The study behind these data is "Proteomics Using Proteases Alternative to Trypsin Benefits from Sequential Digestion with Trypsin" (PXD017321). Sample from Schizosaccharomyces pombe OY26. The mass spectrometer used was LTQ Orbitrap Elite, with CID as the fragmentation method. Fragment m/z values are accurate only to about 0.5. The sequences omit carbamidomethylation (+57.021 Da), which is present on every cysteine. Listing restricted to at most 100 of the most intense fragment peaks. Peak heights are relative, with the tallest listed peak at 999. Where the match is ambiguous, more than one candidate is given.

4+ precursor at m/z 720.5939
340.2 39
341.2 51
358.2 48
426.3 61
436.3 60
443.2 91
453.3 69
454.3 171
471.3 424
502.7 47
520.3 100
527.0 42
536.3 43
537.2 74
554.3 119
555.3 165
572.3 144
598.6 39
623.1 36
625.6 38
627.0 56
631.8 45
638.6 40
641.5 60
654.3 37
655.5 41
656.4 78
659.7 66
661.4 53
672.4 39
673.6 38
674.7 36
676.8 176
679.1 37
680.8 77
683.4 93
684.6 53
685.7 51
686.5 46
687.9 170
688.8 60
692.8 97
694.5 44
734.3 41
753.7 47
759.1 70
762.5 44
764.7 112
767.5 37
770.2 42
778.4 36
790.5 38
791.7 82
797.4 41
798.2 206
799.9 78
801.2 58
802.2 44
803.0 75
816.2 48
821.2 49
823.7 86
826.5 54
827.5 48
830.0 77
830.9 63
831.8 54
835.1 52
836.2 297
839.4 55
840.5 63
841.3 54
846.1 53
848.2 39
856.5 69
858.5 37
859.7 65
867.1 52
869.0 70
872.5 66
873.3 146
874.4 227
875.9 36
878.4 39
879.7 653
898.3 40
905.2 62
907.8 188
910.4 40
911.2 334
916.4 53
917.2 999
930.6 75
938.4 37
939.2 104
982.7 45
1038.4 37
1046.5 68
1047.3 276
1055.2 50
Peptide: DKPRGFGFVNYANHECAQKAVDELN
Confidence in the match: high, 99%
Other candidates: none
Mods: only the fixed ones | Elemental formula: C125H187N37O40S | Precursor mass error: +0.3 ppm | From protein: Polyadenylate-binding protein, cytoplasmic and nuclear (pab1, P31209) | Protein's organism: Schizosaccharomyces pombe | Neutral mass: 2878.346 Da | Order taken from the database: D1-K2, R4-G5, F6-A12, N13-N25
Explained peaks: 879.7 [y23^3+]; 676.8 [b12^2+]; 554.3 [b5]; 764.7 [y13^2+ or b20^3+]; 683.4 [b6-18]; 341.2 [b3]